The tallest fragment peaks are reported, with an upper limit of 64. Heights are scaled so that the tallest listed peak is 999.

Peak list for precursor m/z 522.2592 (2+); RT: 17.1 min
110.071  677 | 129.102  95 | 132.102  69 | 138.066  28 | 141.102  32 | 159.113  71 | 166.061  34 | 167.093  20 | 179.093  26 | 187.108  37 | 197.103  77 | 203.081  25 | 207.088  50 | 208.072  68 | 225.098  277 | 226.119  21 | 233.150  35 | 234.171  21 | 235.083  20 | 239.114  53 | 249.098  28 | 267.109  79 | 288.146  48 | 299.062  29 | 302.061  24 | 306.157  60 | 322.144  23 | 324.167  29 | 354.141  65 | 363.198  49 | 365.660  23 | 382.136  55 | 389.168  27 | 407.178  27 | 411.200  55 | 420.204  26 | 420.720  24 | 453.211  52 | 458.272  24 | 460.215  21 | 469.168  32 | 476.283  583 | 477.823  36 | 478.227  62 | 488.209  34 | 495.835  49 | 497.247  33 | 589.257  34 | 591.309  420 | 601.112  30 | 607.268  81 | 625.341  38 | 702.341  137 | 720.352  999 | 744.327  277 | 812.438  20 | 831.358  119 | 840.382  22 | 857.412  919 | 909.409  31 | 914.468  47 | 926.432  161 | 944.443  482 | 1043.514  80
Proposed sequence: VSHEDSRTL
Chance of being right: 0.99
PTMs: none | Mass error: -0.5 ppm | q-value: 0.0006 | Residues whose order the peaks leave open: S6-R7
Peaks accounted for:
110.071  677 imm(H) | 129.102  95 n/a | 132.102  69 y1 | 138.066  28 n/a | 141.102  32 n/a | 159.113  71 a2 | 166.061  34 n/a | 167.093  20 n/a | 179.093  26 n/a | 187.108  37 b2 | 197.103  77 int SH-28 | 203.081  25 n/a | 207.088  50 int SH-18 | 208.072  68 n/a | 225.098  277 int SH | 226.119  21 n/a | 233.150  35 y2 | 234.171  21 n/a | 235.083  20 n/a | 239.114  53 int HE-28 | 249.098  28 int HE-18 | 267.109  79 int HE | 288.146  48 n/a | 299.062  29 n/a | 302.061  24 n/a | 306.157  60 b3-18 | 322.144  23 n/a | 324.167  29 b3 | 354.141  65 int SHE | 363.198  49 n/a | 365.660  23 n/a | 382.136  55 int HED | 389.168  27 n/a | 407.178  27 n/a | 411.200  55 n/a | 420.204  26 y7-18^2+ | 420.720  24 n/a | 453.211  52 b4 | 458.272  24 y4-18 | 460.215  21 int DSRT | 469.168  32 int SHED | 476.283  583 y4 | 477.823  36 n/a | 478.227  62 n/a | 488.209  34 int EDSR | 495.835  49 n/a | 497.247  33 n/a | 589.257  34 n/a | 591.309  420 y5 | 601.112  30 n/a | 607.268  81 n/a | 625.341  38 n/a | 702.341  137 y6-18 | 720.352  999 y6 | 744.327  277 n/a | 812.438  20 n/a | 831.358  119 n/a | 840.382  22 y7-17 | 857.412  919 y7 | 909.409  31 n/a | 914.468  47 n/a | 926.432  161 y8-18 | 944.443  482 y8 | 1043.514  80 parent

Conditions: The sample was prepared from Homo sapiens. The sample: material: lung tumor tissue; clinical group: non-small cell lung carcinoma; extract: MHC class I immunoprecipitation (W6/32), eluted peptides. No protease step here; the peptides were measured undigested. Tandem mass spectra were obtained on orbitrap.